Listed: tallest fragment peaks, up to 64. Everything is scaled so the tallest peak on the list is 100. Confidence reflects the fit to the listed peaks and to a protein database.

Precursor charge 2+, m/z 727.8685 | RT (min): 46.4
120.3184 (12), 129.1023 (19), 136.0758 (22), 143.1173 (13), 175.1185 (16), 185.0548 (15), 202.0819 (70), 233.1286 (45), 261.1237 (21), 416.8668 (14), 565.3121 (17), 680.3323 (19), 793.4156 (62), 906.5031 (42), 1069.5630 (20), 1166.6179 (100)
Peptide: NSSPYLLDVQYR
Est. probability: 99%
Theoretical neutral mass: 1453.7201 Da | Intensity explained: 89% | Cleavages seen: 8 of 11 | Source protein: Helicase SEN1 (SEN1, Q00416) | Position in protein: 1645-1656 | Taxon: Saccharomyces cerevisiae | Precursor neutral mass: 1453.722 Da
Fragment ions:
120.3184 12 unknown
129.1023 19 unknown
136.0758 22 immonium Y
143.1173 13 unknown
175.1185 16 y1
185.0548 15 b2-NH3
202.0819 70 b2
233.1286 45 int. PY-CO
261.1237 21 int. PY
416.8668 14 unknown
565.3121 17 y4
680.3323 19 y5
793.4156 62 y6
906.5031 42 y7
1069.5630 20 y8
1166.6179 100 y9

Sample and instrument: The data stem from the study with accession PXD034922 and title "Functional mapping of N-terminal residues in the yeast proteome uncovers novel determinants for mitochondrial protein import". Species sampled: Saccharomyces cerevisiae. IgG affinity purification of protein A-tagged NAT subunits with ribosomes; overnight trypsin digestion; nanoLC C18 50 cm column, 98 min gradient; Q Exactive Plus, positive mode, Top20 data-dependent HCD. Cleavage enzyme: trypsin. Fragmentation was done with HCD.